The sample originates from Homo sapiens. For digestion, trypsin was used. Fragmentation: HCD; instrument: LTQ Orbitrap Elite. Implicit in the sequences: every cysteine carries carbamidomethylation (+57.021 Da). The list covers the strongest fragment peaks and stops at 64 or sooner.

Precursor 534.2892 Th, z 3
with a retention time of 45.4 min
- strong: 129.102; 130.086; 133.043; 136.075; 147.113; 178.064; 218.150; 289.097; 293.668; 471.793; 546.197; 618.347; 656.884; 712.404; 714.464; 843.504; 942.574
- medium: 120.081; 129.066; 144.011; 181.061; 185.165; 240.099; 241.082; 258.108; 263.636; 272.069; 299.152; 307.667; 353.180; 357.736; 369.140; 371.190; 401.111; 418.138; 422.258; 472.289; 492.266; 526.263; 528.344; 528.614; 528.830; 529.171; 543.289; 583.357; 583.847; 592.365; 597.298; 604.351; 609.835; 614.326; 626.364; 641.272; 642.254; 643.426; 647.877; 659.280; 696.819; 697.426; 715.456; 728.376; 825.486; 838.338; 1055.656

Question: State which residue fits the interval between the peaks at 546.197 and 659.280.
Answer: Observed difference: 113.083. Matching residue: leucine or isoleucine (L/I). Residue mass: 113.084.

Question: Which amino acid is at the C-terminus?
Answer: K = lysine.

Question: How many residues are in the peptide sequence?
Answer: The peptide is 14 residues long.

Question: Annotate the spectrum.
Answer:
147.113  y1 +K
218.150  y2 +A
643.426  y6
714.464  y7 +A
357.736  y7²⁺
843.504  y8 +E
422.258  y8²⁺
942.574  y9 +V
471.793  y9²⁺
1055.656  y10 +L
592.365  y11²⁺ +Q
656.884  y12²⁺ +E
289.097  b2 +CQ
418.138  b3 +E
546.197  b4 +Q
659.280  b5 +L
129.102  y1-H2O
130.086  y1-NH3
825.486  y8-H2O
583.357  y11-H2O²⁺
583.847  y11-NH3²⁺
647.877  y12-H2O²⁺
712.404  y13-NH3²⁺
272.069  b2-NH3
401.111  b3-NH3
529.171  b4-NH3
641.272  b5-H2O
642.254  b5-NH3
133.043  a1
528.614  precursor-NH3³⁺
129.066  int(AG)
240.099  int(QE-H2O)
258.108  int(QE)
353.180  int(EQL-H2O)
371.190  int(EQL)

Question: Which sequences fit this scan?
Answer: CQEQLVEAGRLVAK - very high, 99%